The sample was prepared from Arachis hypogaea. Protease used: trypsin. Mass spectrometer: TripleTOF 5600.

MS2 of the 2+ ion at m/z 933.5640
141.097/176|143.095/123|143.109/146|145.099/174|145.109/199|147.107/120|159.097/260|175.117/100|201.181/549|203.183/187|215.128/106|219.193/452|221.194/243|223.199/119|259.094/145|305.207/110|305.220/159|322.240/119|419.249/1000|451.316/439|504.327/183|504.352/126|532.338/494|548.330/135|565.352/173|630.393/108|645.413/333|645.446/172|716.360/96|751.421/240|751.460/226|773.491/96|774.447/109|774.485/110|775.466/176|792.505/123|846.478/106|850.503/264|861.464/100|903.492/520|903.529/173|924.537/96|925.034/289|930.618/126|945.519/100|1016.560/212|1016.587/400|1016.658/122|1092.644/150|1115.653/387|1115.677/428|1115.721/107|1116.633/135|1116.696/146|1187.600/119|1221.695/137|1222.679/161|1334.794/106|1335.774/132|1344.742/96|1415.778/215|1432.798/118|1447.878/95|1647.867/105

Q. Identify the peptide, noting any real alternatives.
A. (+304.21)-NILEEIVWNK(+304.21) (confident)

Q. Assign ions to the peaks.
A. 419.249 b1, 451.316 y1, 504.352 a2, 532.338 b2, 548.330 y2-NH3, 565.352 y2, 645.413 b3, 751.421 y3, 774.447 b4, 850.503 y4, 903.492 b5, 924.537 p-H2O 2+, 925.034 p-NH3 2+, 1016.587 b6, 1092.644 y6, 1115.653 b7, 1221.695 y7, 1415.778 b9

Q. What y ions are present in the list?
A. y1, y2, y3, y4, y6 and y7.